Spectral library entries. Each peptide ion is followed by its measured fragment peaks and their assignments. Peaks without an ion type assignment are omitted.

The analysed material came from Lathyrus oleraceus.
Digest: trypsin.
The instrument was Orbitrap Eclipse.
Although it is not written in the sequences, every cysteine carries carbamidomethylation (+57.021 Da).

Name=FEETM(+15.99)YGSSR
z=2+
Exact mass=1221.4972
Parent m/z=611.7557
m/z | I | Ion
----- | ----- | -----
102.055 | 6 | immonium E
120.081 | 89 | immonium F
136.075 | 36 | immonium Y
175.119 | 8 | y1+
249.123 | 100 | a2+
262.149 | 8 | y2+
277.118 | 59 | b2+
349.183 | 10 | y3+
406.162 | 5 | b3+
406.205 | 48 | y4+
409.181 | 5 | y7++
569.269 | 68 | y5+
579.758 | 5 | p-CH4SO++
652.306 | 23 | y6-CH4SO+
716.305 | 26 | y6+
753.353 | 49 | y7-CH4SO+
817.351 | 40 | y7+
882.395 | 79 | y8-CH4SO+
928.383 | 10 | y8-H2O+
946.393 | 57 | y8+
1011.437 | 15 | y9-CH4SO+
1075.435 | 12 | y9+
END
Reliability: firm, 99%

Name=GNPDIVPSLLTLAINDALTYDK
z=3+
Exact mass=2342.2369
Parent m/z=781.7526
m/z | I | Ion
----- | ----- | -----
147.113 | 8 | y1+
155.045 | 12 | b2-NH3+
172.072 | 13 | b2+
185.092 | 10 | int(PS)
187.144 | 12 | int(LT-CO)
197.128 | 8 | int(VP)
213.087 | 41 | int(PD)
215.139 | 10 | int(LT)
262.140 | 20 | y2+
280.166 | 16 | int(PSL-H2O)
298.176 | 22 | int(PSL)
301.115 | 11 | int(NDA)
310.213 | 8 | int(IVP)
326.171 | 43 | int(PDI)
367.125 | 16 | b4-NH3+
384.152 | 12 | b4+
397.245 | 14 | int(IVPS)
411.261 | 16 | int(PSLL)
414.199 | 12 | int(AIND)
425.242 | 22 | int(PDIV)
469.244 | 7 | a5+
480.209 | 24 | b5-NH3+
497.236 | 26 | b5+
512.310 | 13 | int(PSLLT)
526.252 | 48 | y4+
579.278 | 20 | b6-NH3+
596.304 | 21 | b6+
609.327 | 8 | int(PDIVPS)
625.392 | 9 | int(PSLLTL)
639.337 | 23 | y5+
710.374 | 29 | y6+
825.400 | 29 | y7+
865.472 | 7 | y16-H2O++
893.474 | 12 | b9+
922.421 | 9 | y8-NH3+
939.442 | 96 | y8+
1052.527 | 89 | y9+
1123.563 | 100 | y10+
1236.646 | 32 | y11+
1337.694 | 33 | y12+
1450.778 | 8 | y13+
1747.947 | 7 | y16+
END
Reliability: firm, 99%

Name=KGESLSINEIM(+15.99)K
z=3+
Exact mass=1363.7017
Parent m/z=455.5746
m/z | I | Ion
----- | ----- | -----
129.102 | 42 | y1-H2O+
130.086 | 13 | y1-NH3+
147.112 | 20 | y1+
173.128 | 31 | int(SL-CO)
201.123 | 7 | int(SL)
226.081 | 8 | int(NE-H2O)
228.135 | 7 | int(IN)
230.150 | 21 | y2-CH4SO+
244.093 | 22 | int(NE)
274.103 | 7 | int(GES)
294.148 | 61 | y2+
315.166 | 12 | b3+
343.234 | 16 | y3-CH4SO+
357.176 | 19 | int(INE)
384.188 | 26 | b4-H2O+
402.198 | 33 | b4+
407.232 | 32 | y3+
472.277 | 16 | y4-CH4SO+
487.288 | 11 | a5+
497.271 | 21 | b5-H2O+
515.283 | 45 | b5+
518.265 | 10 | y4-H2O+
536.275 | 20 | y4+
574.321 | 17 | a6+
584.304 | 70 | b6-H2O+
586.319 | 66 | y5-CH4SO+
602.314 | 100 | b6+
633.291 | 20 | y5-NH3+
650.317 | 77 | y5+
699.401 | 10 | y6-CH4SO+
715.397 | 16 | b7+
746.381 | 12 | y6-NH3+
763.399 | 11 | y6+
786.440 | 9 | y7-CH4SO+
END
Reliability: firm, 99%

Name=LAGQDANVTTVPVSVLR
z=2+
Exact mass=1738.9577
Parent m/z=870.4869
m/z | I | Ion
----- | ----- | -----
157.133 | 5 | a2+
175.119 | 7 | y1+
185.129 | 5 | b2+
257.124 | 6 | int(AGQ)
301.115 | 9 | int(GQD)
370.208 | 5 | b4+
372.150 | 7 | int(AGQD)
474.306 | 9 | y4+
653.290 | 8 | b7-NH3+
653.401 | 5 | y6-NH3+
670.425 | 84 | y6+
752.349 | 6 | b8-NH3+
769.495 | 13 | y7+
971.588 | 100 | y9+
1070.654 | 36 | y10+
1184.700 | 39 | y11+
1255.739 | 25 | y12+
1370.765 | 24 | y13+
END
Reliability: firm, 99%

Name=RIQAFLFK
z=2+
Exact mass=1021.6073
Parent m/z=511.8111
m/z | I | Ion
----- | ----- | -----
84.044 | 12 | immonium Q-NH3
84.081 | 19 | immonium K-NH3
86.096 | 20 | immonium L/I
101.071 | 3 | immonium Q
120.081 | 100 | immonium F
129.102 | 38 | y1-H2O+
130.086 | 20 | y1-NH3+
147.113 | 28 | y1+
242.151 | 2 | int(IQ)
276.169 | 3 | y2-H2O+
294.181 | 23 | y2+
381.225 | 5 | b3-NH3+
398.251 | 2 | b3+
407.264 | 4 | y3+
469.289 | 15 | b4+
503.296 | 3 | p-NH3++
588.361 | 8 | a5+
599.325 | 3 | b5-NH3+
616.356 | 30 | b5+
701.445 | 26 | a6+
712.411 | 4 | b6-NH3+
729.440 | 53 | b6+
848.513 | 17 | a7+
876.506 | 20 | b7+
END
Reliability: firm, 99%